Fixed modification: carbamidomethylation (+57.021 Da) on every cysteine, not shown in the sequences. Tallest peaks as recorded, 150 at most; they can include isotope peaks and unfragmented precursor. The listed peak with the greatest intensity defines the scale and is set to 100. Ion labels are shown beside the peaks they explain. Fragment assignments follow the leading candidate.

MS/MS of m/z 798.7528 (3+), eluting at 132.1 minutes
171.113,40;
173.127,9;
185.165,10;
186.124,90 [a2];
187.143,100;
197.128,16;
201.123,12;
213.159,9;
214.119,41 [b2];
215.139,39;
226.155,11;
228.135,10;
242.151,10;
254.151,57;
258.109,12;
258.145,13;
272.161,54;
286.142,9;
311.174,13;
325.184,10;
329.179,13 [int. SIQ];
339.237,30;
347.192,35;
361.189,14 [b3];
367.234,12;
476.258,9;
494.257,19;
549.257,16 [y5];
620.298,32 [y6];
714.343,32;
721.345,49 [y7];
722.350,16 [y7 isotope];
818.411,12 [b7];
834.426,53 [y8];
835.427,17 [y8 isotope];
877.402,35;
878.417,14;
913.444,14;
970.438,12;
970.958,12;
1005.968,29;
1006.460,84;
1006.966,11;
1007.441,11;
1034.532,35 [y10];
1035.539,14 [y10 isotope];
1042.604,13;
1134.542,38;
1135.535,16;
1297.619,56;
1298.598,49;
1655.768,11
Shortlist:
* NVFSIQEISQTLTVLTANNSSK (confidence 90%)
PTMs: none
Chemical formula: C103H172N28O37
Calculated monoisotopic mass: 2393.2438 Da
Precursor mass error: -3.0 ppm
Backbone bonds with an ion: 8 of 21
From protein: DUF1836 domain-containing protein (IGS65_003490, A0AAX1K5D8)
Location: 78-99
Taxon: Streptococcus mutans
Order not shown by the fragments: N1-V2, S4-E7, I8-L12, T13-V14, N18-K22
Probable second peptide in the scan: GLTLADGIDEIYKEYGYFAEK (3+), giving 171.113 is b2 | 272.161 is b3 | 347.192 is y3 | 494.257 is y4 | 714.343 is y6 | 877.402 is y7 | 1134.542 is y9

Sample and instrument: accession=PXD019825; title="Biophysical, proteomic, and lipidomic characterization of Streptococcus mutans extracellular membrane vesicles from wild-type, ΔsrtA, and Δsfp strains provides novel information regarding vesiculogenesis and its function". Sample source (organism): Streptococcus mutans serotype C. The sample: material: cytoplasmic membrane; medium: Terleckyj defined medium; genotype: sfp deletion. Proteins were digested with trypsin. Tandem mass spectra were obtained on Q Exactive HF.